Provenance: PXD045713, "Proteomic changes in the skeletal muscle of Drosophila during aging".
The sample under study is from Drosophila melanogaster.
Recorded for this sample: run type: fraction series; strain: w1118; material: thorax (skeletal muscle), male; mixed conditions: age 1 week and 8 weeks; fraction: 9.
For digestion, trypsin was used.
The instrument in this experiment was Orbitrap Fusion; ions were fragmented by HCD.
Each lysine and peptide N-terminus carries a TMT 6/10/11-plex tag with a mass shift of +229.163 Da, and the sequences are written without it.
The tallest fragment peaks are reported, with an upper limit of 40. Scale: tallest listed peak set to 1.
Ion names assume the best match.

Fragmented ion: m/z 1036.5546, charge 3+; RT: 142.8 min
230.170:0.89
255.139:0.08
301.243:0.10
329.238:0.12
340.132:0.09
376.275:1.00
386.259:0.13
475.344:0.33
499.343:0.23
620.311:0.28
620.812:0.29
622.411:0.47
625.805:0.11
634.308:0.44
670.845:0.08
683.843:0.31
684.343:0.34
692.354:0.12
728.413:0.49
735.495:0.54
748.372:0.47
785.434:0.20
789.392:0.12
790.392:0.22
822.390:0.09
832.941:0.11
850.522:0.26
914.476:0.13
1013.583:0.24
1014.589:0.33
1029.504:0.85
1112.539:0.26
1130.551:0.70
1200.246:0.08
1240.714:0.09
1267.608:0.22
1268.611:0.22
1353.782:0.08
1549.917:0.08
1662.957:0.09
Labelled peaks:
tag ion	230.17
a1	301.24
b1	329.24
y1	376.28
b2	386.26
y2	475.34
b3	499.34
y3	622.41
b11^2	634.31
b12^2	683.84
b12^2 13C	684.34
b6	728.41
y4	735.50
b7	785.43
y5	850.52
b8	914.48
y6	1013.58
b9	1029.50
b10-H2O	1112.54
b10	1130.55
y8	1240.71
b11	1267.61
b11 13C	1268.61
y11-CH4SO	1549.92
Best match: VGLGGDGEDTHVQM(ox)LLNLYDLFVK
Confidence in the match: confident, 99%
Modified residues: oxidation on M14
Formula: C134[13C]8H225N31[15N]2O42S
Precursor mass error: +0.2 ppm
Share of listed intensity explained: 76%
Observed mass: 3106.642 Da
Order taken from the database: G4-D6, Q13-L16, N17-L18